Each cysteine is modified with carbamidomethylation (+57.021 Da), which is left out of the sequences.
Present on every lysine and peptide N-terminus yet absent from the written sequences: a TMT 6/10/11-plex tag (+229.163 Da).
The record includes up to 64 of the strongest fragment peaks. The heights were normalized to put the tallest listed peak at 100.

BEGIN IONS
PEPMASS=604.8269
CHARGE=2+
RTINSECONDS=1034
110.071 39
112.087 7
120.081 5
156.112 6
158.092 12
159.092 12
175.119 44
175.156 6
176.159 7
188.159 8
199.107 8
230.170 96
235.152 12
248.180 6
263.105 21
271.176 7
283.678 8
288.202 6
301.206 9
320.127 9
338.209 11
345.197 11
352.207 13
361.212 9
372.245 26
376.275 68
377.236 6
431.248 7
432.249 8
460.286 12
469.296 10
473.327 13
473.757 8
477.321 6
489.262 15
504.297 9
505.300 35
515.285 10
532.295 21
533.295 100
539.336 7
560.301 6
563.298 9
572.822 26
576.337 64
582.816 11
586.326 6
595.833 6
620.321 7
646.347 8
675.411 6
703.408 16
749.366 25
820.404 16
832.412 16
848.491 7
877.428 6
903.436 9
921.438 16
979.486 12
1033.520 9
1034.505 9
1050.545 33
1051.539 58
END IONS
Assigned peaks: y_1 +R (175.119), y_2 +L (288.202), y_4 +AT (460.286), y_6 +GE (646.347), y_8 +GE (832.412), b_1 +F (377.236), b_3 +GE (563.298), b_4 +G (620.321), b_5 +E (749.366), b_6 +A (820.404), b_7 +T (921.438), y_1-NH3 (158.092), y_2-NH3 (271.176), b_7-H2O (903.436), R-NH3 immonium (112.087), F immonium (120.081), intact tag (230.170)
Plausible peptides:
* FGEGEATLR (high)
Calculated monoisotopic mass: 1207.6400 Da
Precursor mass error: -0.6 ppm
Explained intensity: 27%
Bond coverage: 7 of 8

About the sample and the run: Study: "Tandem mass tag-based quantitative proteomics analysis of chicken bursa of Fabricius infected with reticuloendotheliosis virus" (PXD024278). In terms of species, the sample is from Gallus gallus. Sample details: strain: specific-pathogen-free chicken; material: bursa of Fabricius; fraction: 5. The peptides come from proteins digested with trypsin. The spectra come from Q Exactive Plus, and fragmentation was by HCD.